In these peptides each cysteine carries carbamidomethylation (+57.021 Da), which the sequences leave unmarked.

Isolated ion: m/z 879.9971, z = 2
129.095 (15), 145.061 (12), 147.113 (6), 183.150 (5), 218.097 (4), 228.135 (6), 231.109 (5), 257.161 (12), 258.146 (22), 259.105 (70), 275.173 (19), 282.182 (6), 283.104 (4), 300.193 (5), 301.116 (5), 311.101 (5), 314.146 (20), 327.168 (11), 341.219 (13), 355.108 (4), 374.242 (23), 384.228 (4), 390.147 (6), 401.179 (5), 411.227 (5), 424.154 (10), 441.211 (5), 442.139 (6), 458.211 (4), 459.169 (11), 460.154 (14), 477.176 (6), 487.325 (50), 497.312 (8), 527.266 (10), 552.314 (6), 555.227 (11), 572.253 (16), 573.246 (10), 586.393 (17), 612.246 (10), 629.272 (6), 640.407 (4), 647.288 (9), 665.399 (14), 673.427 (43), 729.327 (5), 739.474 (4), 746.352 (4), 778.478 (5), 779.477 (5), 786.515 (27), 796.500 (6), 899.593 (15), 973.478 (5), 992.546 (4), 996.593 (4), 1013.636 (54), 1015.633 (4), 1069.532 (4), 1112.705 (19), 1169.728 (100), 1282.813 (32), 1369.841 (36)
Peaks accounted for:
145.061: b2
147.113: y1
228.135: int. NL
231.109: a3
257.161: y2-H2O
258.146: y2-NH3
259.105: b3
275.173: y2
282.182: int. LSV-H2O
300.193: int. LSV
341.219: int. NLL
374.242: y3
384.228: int. LGVN
390.147: b4
459.169: b5-H2O
460.154: b5-NH3
477.176: b5
487.325: y4
572.253: b6-H2O
586.393: y5
629.272: b7-H2O
647.288: b7
673.427: y6
729.327: b8-NH3
746.352: b8
786.515: y7
899.593: y8
973.478: b10
1013.636: y9
1069.532: b11-NH3
1112.705: y10
1169.728: y11
1282.813: y12
1369.841: y13
Peptide: SGNMSLGVNLLSVLVQK (very strong, 99%)
Modifications: none
Matched intensity: 76%
Bonds covered: 15 of 16
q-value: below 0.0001
Protein's organism: Brucella abortus
Observed mass: 1757.980 Da
Residues the ladder does not order: S1-G2

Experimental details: Source organism: Brucella abortus. Recorded for this sample: strain: 104-M; material: cells. Protease used: trypsin. The mass spectrometer was Q Exactive.